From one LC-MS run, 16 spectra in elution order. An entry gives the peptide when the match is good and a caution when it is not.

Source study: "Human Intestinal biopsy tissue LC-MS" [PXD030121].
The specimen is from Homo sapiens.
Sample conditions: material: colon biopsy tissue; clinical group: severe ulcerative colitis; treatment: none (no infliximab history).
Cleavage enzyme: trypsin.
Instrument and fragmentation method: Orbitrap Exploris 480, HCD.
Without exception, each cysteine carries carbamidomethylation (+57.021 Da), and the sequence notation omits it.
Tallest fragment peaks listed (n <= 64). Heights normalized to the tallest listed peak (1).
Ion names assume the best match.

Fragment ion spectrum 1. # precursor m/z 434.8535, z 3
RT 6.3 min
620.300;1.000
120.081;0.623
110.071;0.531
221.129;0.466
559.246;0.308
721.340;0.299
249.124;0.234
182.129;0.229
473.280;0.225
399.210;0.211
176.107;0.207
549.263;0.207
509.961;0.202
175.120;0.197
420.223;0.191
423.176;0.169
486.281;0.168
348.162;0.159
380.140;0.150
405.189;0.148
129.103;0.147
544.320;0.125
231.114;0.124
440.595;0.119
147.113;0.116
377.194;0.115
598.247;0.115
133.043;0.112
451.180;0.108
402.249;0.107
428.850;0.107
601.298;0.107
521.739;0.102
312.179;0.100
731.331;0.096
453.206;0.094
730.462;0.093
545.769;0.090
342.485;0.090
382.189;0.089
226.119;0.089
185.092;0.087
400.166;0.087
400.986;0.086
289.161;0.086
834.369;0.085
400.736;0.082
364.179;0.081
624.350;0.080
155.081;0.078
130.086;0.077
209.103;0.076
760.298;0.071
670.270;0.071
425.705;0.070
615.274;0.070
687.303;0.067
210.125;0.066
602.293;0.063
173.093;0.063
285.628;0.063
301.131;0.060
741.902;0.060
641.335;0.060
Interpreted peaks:
* 175.120 = y1
* 312.179 = y2
* 399.210 = y3
* 559.246 = y4
* 687.303 = y5
* 834.369 = y6
* 453.206 = y7^2+
* 521.739 = y8^2+
* 348.162 = y8^3+
* 382.189 = y3-NH3
* 670.270 = y5-NH3
* 380.140 = b3-H2O
* 451.180 = b4-H2O
* 598.247 = b5-H2O
* 428.850 = parent-H2O^3+
* 110.071 = imm H
* 120.081 = imm F
* 133.043 = imm C(cam)
Peptide call: EMHAFQCSHR, probability 0.99
Explained intensity: 33% | Protein's organism: Homo sapiens | Order taken from the database: E1-M2

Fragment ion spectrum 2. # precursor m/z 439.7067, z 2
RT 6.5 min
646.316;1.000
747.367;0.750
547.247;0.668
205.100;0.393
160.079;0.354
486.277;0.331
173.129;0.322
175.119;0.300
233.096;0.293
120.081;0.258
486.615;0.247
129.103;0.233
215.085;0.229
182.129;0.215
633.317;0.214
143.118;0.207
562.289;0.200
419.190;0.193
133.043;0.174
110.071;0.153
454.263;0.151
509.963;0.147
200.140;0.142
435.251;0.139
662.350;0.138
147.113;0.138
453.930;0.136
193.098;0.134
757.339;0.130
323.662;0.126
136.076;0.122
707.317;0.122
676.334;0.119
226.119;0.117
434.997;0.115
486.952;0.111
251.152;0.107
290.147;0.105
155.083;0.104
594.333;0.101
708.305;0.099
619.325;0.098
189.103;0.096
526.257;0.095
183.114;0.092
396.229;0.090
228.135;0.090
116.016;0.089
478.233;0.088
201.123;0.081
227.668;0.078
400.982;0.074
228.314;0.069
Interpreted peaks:
* 175.119 = y1
* 290.147 = y2
* 419.190 = y3
* 547.247 = y4
* 646.316 = y5
* 323.662 = y5^2+
* 747.367 = y6
* 233.096 = b2
* 215.085 = b2-H2O
* 205.100 = a2
Peptide call: MTVQEDR, probability 0.99
Explained intensity: 39% | Protein's organism: Homo sapiens | Order taken from the database: none

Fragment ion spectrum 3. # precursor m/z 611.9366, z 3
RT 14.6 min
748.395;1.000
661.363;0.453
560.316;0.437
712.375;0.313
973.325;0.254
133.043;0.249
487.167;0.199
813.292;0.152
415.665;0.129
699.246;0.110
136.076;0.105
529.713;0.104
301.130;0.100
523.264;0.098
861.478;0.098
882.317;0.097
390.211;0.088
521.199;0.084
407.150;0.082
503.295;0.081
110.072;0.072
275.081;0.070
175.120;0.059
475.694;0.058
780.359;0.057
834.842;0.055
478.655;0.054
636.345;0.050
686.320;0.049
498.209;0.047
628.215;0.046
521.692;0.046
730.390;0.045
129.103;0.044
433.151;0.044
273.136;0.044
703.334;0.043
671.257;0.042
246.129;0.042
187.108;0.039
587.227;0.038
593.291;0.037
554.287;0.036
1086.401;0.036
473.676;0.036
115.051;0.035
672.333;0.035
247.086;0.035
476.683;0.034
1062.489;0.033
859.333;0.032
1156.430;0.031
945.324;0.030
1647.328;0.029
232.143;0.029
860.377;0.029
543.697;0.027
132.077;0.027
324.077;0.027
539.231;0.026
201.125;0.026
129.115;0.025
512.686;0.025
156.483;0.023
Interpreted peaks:
* 175.120 = y1
* 390.211 = y3
* 503.295 = y4
* 560.316 = y5
* 661.363 = y6
* 748.395 = y7
* 861.478 = y8
* 672.333 = y12^2+
* 780.359 = y14^2+
* 860.377 = y15^2+
* 115.051 = b2
* 275.081 = b3
* 628.215 = b6
* 699.246 = b7
* 813.292 = b8
* 407.150 = b8^2+
* 973.325 = b9
* 487.167 = b9^2+
* 1086.401 = b10
* 587.227 = b11^2+
* 730.390 = y7-H2O
* 478.655 = b9-NH3^2+
* 1156.430 = b11-NH3
* 247.086 = a3
* 671.257 = a7
* 945.324 = a9
* 201.125 = internal-LS
* 110.072 = imm H
* 129.115 = imm R
* 133.043 = imm C(cam)
Peptide call: GGCSEHANCLSTGLNTR, probability 0.99
Explained intensity: 66% | Protein's organism: Homo sapiens | Order taken from the database: S4-E5, N15-T16

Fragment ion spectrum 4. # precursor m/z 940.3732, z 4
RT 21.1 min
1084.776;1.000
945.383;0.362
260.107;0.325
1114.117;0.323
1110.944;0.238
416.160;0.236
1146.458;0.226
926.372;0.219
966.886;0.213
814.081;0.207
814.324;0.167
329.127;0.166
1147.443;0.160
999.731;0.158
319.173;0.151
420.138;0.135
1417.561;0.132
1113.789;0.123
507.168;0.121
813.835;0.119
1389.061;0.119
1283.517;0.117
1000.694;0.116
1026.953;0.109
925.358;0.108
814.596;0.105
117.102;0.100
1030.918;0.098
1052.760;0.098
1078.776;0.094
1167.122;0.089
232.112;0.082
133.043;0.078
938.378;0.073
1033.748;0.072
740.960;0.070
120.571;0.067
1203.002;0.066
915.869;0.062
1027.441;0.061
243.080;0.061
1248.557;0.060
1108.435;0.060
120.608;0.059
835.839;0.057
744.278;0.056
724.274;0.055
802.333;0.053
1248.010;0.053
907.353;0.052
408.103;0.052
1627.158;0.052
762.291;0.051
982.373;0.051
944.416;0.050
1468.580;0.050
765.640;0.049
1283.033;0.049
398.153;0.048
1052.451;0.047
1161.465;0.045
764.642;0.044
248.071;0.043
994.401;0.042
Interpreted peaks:
* 319.173 = y3
* 724.274 = y14^2+
* 802.333 = y15^2+
* 938.378 = y18^2+
* 966.886 = y19^2+
* 1030.918 = y20^2+
* 1110.944 = y21^2+
* 740.960 = y21^3+
* 1146.458 = y22^2+
* 764.642 = y22^3+
* 1203.002 = y23^2+
* 1283.033 = y24^2+
* 1389.061 = y26^2+
* 926.372 = y26^3+
* 1417.561 = y27^2+
* 945.383 = y27^3+
* 999.731 = y28^3+
* 1084.776 = y31^3+
* 1113.789 = y32^3+
* 1167.122 = y33^3+
* 260.107 = b2
* 420.138 = b3
* 507.168 = b4
* 762.291 = b7
* 925.358 = b8
* 982.373 = b9
* 1147.443 = b32^3+
* 744.278 = b7-H2O
* 907.353 = b8-H2O
* 232.112 = a2
* 248.071 = internal-CS
* 408.103 = internal-CCS
* 133.043 = imm C(cam)
* 1114.117 = y32^3+ M+1
Peptide call: VCCSPGTYGPDCLACQGGSQRPCSGNGHCSGDGSR, probability 0.90
Explained intensity: 66% | Protein's organism: Homo sapiens | Order taken from the database: V1-C2, P5-T7, P10-D11, G18-Q20, P22-D32, G33-R35

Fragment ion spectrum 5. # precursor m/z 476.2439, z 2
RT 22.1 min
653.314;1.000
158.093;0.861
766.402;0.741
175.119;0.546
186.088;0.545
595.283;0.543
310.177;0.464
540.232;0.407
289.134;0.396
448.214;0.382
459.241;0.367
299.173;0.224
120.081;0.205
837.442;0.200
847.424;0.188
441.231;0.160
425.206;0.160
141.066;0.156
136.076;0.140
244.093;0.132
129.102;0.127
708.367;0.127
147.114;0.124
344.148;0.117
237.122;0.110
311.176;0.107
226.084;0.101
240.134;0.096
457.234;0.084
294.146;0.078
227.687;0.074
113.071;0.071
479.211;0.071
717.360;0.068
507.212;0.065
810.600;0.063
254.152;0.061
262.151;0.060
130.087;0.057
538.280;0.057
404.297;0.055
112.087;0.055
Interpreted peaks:
* 147.114 = y1
* 310.177 = y2
* 425.206 = y3
* 540.232 = y4
* 653.314 = y5
* 766.402 = y6
* 837.442 = y7
* 186.088 = b2
* 299.173 = b3
* 129.102 = y1-H2O
* 130.087 = y1-NH3
* 158.093 = a2
* 344.148 = internal-IDD
* 457.234 = internal-IIDD
* 507.212 = internal-IDDY
* 136.076 = imm Y
Peptide call: NAIIDDYK, probability 0.99
Explained intensity: 55% | Protein's organism: Homo sapiens | Order taken from the database: none

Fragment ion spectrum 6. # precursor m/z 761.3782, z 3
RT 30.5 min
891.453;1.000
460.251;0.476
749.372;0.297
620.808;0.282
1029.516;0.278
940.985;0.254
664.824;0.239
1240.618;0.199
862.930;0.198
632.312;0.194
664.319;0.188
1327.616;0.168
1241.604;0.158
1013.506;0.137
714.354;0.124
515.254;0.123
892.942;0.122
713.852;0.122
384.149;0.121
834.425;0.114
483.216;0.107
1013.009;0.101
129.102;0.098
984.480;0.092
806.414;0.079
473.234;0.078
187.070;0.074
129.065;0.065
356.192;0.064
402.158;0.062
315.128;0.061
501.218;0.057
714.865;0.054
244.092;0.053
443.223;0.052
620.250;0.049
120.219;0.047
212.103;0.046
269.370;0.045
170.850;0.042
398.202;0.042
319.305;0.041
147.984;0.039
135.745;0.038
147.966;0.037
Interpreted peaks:
* 632.312 = y5
* 1029.516 = y9
* 515.254 = y9^2+
* 1240.618 = y11
* 620.808 = y11^2+
* 1327.616 = y12
* 664.319 = y12^2+
* 713.852 = y13^2+
* 749.372 = y14^2+
* 834.425 = y16^2+
* 862.930 = y17^2+
* 891.453 = y18^2+
* 940.985 = y19^2+
* 984.480 = y20^2+
* 1013.009 = y21^2+
* 129.065 = b2
* 315.128 = b4
* 402.158 = b5
* 501.218 = b6
* 384.149 = b5-H2O
* 483.216 = b6-H2O
* 473.234 = a6
* 187.070 = internal-GE
* 212.103 = internal-PN
* 244.092 = internal-GEG
* 398.202 = internal-VSPN
* 664.824 = y12^2+ M+1
* 714.354 = y13^2+ M+1
* 1013.506 = y21^2+ M+1
Peptide call: AGEGSVGGGLAVSPNPGDKPMTQR, probability 0.99
Explained intensity: 77% | Protein's organism: Homo sapiens | Order taken from the database: A1-G2, G9-L10, P14-N15, P16-K19, P20-R24

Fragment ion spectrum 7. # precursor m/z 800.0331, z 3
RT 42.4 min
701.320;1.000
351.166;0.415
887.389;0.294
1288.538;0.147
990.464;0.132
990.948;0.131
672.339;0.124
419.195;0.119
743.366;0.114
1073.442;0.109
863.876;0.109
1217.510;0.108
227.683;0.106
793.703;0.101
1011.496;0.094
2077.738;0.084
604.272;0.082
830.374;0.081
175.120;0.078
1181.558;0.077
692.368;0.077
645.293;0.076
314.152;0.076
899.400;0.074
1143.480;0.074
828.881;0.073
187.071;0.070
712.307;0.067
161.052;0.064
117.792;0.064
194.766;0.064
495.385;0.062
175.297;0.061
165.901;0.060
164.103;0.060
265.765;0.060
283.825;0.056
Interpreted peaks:
* 175.120 = y1
* 604.272 = y6
* 701.320 = y7
* 351.166 = y7^2+
* 830.374 = y8
* 887.389 = y9
* 1073.442 = y11
* 1217.510 = y13
* 1288.538 = y14
* 863.876 = y20^2+
* 990.464 = y23^2+
* 419.195 = b4
* 672.339 = b7
* 743.366 = b8
* 1011.496 = b12
* 314.152 = b3-H2O
* 187.071 = internal-GE
Peptide call: MSISPGVAGPGGVAGSGEGEPGEDAGR, probability 0.90
Explained intensity: 68% | Protein's organism: Homo sapiens | Order taken from the database: M1-S4, P5-V7, G9-G12, G15-S16, G17-E18, G22-G26

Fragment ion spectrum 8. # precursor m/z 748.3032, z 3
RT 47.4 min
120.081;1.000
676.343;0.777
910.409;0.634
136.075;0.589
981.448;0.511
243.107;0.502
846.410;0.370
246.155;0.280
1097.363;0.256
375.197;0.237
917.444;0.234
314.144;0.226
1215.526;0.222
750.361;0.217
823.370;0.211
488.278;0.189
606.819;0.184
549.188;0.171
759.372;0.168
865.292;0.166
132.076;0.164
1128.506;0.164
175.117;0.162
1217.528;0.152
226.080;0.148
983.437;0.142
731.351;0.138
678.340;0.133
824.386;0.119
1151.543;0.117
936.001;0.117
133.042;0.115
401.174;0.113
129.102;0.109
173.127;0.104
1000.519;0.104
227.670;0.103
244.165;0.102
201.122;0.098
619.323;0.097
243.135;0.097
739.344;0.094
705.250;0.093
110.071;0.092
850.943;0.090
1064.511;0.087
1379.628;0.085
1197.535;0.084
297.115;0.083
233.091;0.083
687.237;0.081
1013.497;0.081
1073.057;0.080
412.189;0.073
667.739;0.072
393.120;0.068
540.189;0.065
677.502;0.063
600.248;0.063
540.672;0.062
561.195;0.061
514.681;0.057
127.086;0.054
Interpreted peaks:
* 175.117 = y1
* 246.155 = y2
* 375.197 = y3
* 488.278 = y4
* 619.323 = y5
* 676.343 = y6
* 823.370 = y7
* 412.189 = y7^2+
* 910.409 = y8
* 981.448 = y9
* 1128.506 = y10
* 1215.526 = y11
* 243.107 = b2
* 314.144 = b3
* 401.174 = b4
* 561.195 = b5
* 705.250 = b7
* 865.292 = b8
* 846.410 = y8-CH4SO
* 917.444 = y9-CH4SO
* 1064.511 = y10-CH4SO
* 1151.543 = y11-CH4SO
* 1197.535 = y11-H2O
* 226.080 = b2-NH3
* 297.115 = b3-NH3
* 687.237 = b7-H2O
* 1097.363 = b10-H2O
* 243.135 = internal-LE
* 120.081 = imm F
* 133.042 = imm C(cam)
* 136.075 = imm Y
Peptide call: NQASCGSCYSFASM[+15.9949]GMLEAR, probability 0.99
Explained intensity: 70% | Protein's organism: Homo sapiens | Order taken from the database: N1-Q2, G6-S7

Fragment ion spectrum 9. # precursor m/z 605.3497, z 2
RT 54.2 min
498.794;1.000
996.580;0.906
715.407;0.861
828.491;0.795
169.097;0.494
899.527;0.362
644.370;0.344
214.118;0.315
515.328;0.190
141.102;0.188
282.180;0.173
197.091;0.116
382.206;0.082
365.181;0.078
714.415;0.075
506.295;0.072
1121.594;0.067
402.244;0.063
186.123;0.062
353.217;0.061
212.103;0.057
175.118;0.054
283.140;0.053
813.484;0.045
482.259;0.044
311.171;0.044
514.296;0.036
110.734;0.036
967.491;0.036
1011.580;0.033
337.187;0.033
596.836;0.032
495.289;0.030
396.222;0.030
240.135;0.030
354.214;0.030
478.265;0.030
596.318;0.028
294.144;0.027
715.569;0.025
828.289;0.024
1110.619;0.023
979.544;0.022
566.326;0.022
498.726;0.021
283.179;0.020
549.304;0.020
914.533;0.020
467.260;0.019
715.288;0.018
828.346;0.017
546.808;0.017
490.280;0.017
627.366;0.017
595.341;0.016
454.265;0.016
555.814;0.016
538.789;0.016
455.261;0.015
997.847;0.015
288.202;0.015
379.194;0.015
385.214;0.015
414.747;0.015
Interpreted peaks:
* 175.118 = y1
* 288.202 = y2
* 402.244 = y3
* 515.328 = y4
* 644.370 = y5
* 715.407 = y6
* 828.491 = y7
* 414.747 = y7^2+
* 899.527 = y8
* 996.580 = y9
* 498.794 = y9^2+
* 1110.619 = y10
* 555.814 = y10^2+
* 214.118 = b2
* 311.171 = b3
* 382.206 = b4
* 495.289 = b5
* 566.326 = b6
* 385.214 = y3-NH3
* 490.280 = y9-NH3^2+
* 546.808 = y10-H2O^2+
* 197.091 = b2-NH3
* 294.144 = b3-NH3
* 365.181 = b4-NH3
* 478.265 = b5-NH3
* 549.304 = b6-NH3
* 186.123 = a2
* 283.179 = a3
* 354.214 = a4
* 596.836 = parent-NH3^2+
* 141.102 = internal-PA-CO
* 169.097 = internal-PA
* 212.103 = internal-NP
* 282.180 = internal-PAL
* 283.140 = internal-NPA
* 353.217 = internal-PALA
* 396.222 = internal-NPAL
* 482.259 = internal-PALAE
* 595.341 = internal-PALAEL
Peptide call: VNPALAELNLR, probability 0.99
Explained intensity: 90% | Protein's organism: Homo sapiens | Order taken from the database: none

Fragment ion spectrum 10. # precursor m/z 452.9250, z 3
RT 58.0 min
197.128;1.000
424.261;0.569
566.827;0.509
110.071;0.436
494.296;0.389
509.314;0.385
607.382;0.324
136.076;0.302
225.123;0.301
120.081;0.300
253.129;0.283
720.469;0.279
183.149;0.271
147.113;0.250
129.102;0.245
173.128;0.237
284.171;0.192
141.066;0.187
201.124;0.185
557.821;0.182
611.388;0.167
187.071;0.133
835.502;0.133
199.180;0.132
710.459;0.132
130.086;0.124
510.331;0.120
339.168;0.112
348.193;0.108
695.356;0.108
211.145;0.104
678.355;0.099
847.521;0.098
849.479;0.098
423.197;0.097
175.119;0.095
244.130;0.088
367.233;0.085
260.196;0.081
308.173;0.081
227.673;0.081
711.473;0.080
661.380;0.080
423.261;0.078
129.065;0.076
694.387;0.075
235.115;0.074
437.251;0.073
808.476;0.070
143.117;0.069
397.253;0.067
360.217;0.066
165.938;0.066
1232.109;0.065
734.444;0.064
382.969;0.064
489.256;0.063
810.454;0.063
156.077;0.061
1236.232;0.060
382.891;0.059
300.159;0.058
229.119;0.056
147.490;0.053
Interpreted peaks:
* 147.113 = y1
* 284.171 = y2
* 397.253 = y3
* 611.388 = y5
* 710.459 = y6
* 847.521 = y7
* 424.261 = y7^2+
* 509.314 = y9^2+
* 566.827 = y10^2+
* 225.123 = b2
* 129.102 = y1-H2O
* 130.086 = y1-NH3
* 557.821 = y10-H2O^2+
* 197.128 = a2
* 173.128 = internal-VT-CO
* 201.124 = internal-VT
* 229.119 = internal-LD
* 308.173 = internal-GIH
* 423.197 = internal-DGIH
* 110.071 = imm H
Peptide call: [-17.0265]-QLDGIHVTILHK, probability 0.99
Explained intensity: 50% | Protein's organism: Homo sapiens | Order taken from the database: Q1-L2, G4-I5, T8-I9
Probably mixed in: ADLIAYLK [z=2] - b2 187.071, y2 260.196, y3 423.261, y4 494.296, y5 607.382, y6 720.469

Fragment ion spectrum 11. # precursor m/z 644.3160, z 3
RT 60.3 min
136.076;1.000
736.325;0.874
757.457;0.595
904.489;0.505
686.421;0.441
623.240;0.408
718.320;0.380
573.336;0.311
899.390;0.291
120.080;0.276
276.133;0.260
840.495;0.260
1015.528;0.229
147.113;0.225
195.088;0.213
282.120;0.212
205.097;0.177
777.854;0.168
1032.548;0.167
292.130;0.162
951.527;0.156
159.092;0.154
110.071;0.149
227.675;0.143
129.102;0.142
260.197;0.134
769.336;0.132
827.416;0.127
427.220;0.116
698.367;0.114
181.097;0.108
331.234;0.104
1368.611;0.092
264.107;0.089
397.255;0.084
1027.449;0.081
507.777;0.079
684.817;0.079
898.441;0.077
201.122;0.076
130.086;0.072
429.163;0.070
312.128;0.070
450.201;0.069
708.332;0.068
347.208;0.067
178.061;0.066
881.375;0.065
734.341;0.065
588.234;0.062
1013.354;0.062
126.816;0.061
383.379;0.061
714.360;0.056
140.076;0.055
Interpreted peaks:
* 147.113 = y1
* 260.197 = y2
* 331.234 = y3
* 573.336 = y5
* 686.421 = y6
* 757.457 = y7
* 904.489 = y8
* 1032.548 = y9
* 195.088 = b2
* 282.120 = b3
* 623.240 = b6
* 312.128 = b6^2+
* 736.325 = b7
* 899.390 = b8
* 450.201 = b8^2+
* 1027.449 = b9
* 129.102 = y1-H2O
* 130.086 = y1-NH3
* 840.495 = y8-CH4SO
* 1015.528 = y9-NH3
* 264.107 = b3-H2O
* 718.320 = b7-H2O
* 881.375 = b8-H2O
* 708.332 = a7
* 292.130 = internal-YQ
* 429.163 = internal-SPED
* 110.071 = imm H
* 136.076 = imm Y
Peptide call: GHSPEDIYQM[+15.9949]ALNQALK, probability 0.99
Explained intensity: 71% | Protein's organism: Homo sapiens | Order taken from the database: G1-H2, P4-D6, N13-Q14

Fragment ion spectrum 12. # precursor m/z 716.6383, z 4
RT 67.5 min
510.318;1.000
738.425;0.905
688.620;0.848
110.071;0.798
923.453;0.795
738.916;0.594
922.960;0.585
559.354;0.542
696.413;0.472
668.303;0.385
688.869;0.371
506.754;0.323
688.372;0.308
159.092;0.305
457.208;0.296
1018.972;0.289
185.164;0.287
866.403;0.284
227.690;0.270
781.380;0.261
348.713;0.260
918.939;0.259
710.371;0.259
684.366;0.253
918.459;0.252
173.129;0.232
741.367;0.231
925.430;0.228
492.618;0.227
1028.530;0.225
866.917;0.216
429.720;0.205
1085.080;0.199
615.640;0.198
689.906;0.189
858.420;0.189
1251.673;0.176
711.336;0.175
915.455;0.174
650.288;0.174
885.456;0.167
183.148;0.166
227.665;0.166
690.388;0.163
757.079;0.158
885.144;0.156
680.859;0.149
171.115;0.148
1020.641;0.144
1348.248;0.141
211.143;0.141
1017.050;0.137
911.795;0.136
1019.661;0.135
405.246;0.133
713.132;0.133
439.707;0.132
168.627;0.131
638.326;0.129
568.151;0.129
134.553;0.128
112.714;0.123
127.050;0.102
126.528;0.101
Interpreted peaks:
* 559.354 = y5
* 696.413 = y6
* 348.713 = y6^2+
* 405.246 = y7^2+
* 510.318 = y9^2+
* 689.906 = y12^2+
* 738.425 = y13^2+
* 492.618 = y13^3+
* 885.144 = y24^3+
* 688.372 = y25^4+
* 211.143 = b2
* 922.960 = b17^2+
* 615.640 = b17^3+
* 183.148 = a2
* 457.208 = internal-PPFD
* 110.071 = imm H
* 688.620 = y25^4+ M+1
* 688.869 = y25^4+ M+2
Peptide call: LPGSIQHVYGAQHPPFDPLLHGTLLR, probability 0.90
Explained intensity: 43% | Protein's organism: Homo sapiens | Order taken from the database: G3-H13, P15-D17, P18-L19, G22-R26

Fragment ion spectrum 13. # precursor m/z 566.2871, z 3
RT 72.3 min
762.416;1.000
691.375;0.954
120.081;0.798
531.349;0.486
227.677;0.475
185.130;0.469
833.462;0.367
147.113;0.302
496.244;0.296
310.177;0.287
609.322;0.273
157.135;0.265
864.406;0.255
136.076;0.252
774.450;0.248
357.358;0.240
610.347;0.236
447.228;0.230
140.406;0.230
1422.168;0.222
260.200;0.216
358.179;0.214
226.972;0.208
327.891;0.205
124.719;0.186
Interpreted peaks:
* 147.113 = y1
* 260.200 = y2
* 531.349 = y5
* 691.375 = y6
* 762.416 = y7
* 833.462 = y8
* 185.130 = b2
* 447.228 = b4
* 864.406 = b8
* 157.135 = a2
* 120.081 = imm F
Peptide call: LAFDMATNAACASLLK, probability 0.99
Explained intensity: 60% | Protein's organism: Homo sapiens | Order taken from the database: L1-A2, F3-D4, M5-N8, A12-L14

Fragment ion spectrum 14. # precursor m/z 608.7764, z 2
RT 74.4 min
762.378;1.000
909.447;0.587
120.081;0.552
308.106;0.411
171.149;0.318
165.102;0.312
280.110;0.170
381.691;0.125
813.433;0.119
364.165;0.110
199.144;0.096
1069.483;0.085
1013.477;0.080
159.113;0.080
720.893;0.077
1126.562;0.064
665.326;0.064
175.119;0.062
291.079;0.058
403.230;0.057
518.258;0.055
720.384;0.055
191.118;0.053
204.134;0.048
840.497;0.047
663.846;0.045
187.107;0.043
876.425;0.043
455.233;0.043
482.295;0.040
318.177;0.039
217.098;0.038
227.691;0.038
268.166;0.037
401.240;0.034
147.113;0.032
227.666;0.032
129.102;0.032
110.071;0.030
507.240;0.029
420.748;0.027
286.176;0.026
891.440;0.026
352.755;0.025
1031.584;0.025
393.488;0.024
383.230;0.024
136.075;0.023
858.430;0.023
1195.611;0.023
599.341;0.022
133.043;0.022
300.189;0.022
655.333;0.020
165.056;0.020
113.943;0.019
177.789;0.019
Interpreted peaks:
* 175.119 = y1
* 403.230 = y3
* 518.258 = y4
* 665.326 = y5
* 762.378 = y6
* 381.691 = y6^2+
* 909.447 = y7
* 1069.483 = y8
* 308.106 = b2
* 891.440 = y7-H2O
* 280.110 = a2
* 120.081 = imm F
* 133.043 = imm C(cam)
Peptide call: FCFPFDVER, probability 0.99
Explained intensity: 57% | Order taken from the database: V7-E8

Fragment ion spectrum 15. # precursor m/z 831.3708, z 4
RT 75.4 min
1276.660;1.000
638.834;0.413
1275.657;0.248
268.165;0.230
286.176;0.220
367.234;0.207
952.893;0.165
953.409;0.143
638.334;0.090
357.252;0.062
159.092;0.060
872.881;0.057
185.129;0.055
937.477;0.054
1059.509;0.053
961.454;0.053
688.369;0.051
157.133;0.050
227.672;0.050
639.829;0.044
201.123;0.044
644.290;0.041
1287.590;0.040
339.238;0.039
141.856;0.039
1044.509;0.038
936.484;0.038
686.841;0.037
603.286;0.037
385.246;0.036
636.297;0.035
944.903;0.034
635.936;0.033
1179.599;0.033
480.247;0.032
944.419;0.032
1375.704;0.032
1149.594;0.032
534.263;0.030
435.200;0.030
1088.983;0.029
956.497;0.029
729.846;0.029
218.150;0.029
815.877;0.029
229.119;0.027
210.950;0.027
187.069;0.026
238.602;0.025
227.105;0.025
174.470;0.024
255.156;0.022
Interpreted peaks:
* 435.200 = y3
* 534.263 = y4
* 636.297 = y11^2+
* 872.881 = y15^2+
* 952.893 = y16^2+
* 229.119 = b2
* 961.454 = b8
* 1287.590 = b11-H2O
* 644.290 = b11-H2O^2+
* 201.123 = a2
* 159.092 = imm W
Peptide call: VEIYHDGFWGTICDDGWDLSDAHVVCQK, probability 0.90
Explained intensity: 13% | Protein's organism: Homo sapiens | Order taken from the database: V1-E2, I3-F8, W9-I12, D14-W17, D18-V24, C26-K28

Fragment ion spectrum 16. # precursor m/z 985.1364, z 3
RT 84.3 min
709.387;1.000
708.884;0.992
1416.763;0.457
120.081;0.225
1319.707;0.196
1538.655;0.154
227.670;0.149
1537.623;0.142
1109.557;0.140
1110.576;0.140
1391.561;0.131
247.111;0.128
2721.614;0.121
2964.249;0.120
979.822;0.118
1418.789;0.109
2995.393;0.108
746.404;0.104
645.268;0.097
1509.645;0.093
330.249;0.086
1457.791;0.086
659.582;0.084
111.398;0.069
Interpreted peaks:
* 746.404 = y6
* 1109.557 = y9
* 1319.707 = y11
* 1416.763 = y12
* 708.884 = y12^2+
* 645.268 = b11^2+
* 1537.623 = b13
* 1509.645 = a13
* 120.081 = imm F
* 709.387 = y12^2+ M+1
Peptide call: DSNQFHATCLDTFPPISYLNAISWR, probability 0.60